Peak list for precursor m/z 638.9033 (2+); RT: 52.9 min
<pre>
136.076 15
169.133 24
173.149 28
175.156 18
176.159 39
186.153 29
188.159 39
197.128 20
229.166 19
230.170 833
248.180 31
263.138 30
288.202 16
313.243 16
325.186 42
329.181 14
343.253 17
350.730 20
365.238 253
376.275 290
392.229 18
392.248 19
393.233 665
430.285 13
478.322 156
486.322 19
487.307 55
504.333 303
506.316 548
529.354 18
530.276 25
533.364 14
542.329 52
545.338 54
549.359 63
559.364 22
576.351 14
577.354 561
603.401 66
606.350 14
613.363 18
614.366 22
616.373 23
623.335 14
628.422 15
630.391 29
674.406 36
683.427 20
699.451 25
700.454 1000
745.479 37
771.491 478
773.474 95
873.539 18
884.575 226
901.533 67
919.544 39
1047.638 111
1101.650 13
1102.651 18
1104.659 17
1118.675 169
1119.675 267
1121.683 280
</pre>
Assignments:
376.275,y1
504.333,y2
603.401,y3
700.454,y4
350.730,y4^2
771.491,y5
884.575,y6
393.233,b1
506.316,b2
577.354,b3
674.406,b4
773.474,b5
901.533,b6
486.322,y2-18
487.307,y2-17
683.427,y4-17
365.238,a1
478.322,a2
549.359,a3
745.479,a5
873.539,a6
630.391,p-17^2
169.133,internal-PV-28
197.128,internal-PV
325.186,internal-PVQ
136.076,imm Y
230.170,cleaved tag
Hits:
  [TMT6plex]-YIAPVQK[TMT6plex] [very high]
Mods: a TMT 6/10/11-plex tag on the N-terminus and a TMT 6/10/11-plex tag on K7
Elemental formula: C55[13C]8H103N11[15N]2O14
Theoretical neutral mass: 1275.7957 Da
Share of listed intensity explained: 79%
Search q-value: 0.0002
Source protein: Cuticular protein 76Bd, isoform C (Cpr76Bd, M9PFX4)
Position in protein: 104-110
Taxon: Drosophila melanogaster
Precursor neutral mass: 1275.792 Da

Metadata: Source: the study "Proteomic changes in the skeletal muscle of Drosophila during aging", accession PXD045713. The sample material stems from Drosophila melanogaster. Peptides were produced with trypsin as the protease. Fragment spectra were generated by HCD and measured on Orbitrap Fusion.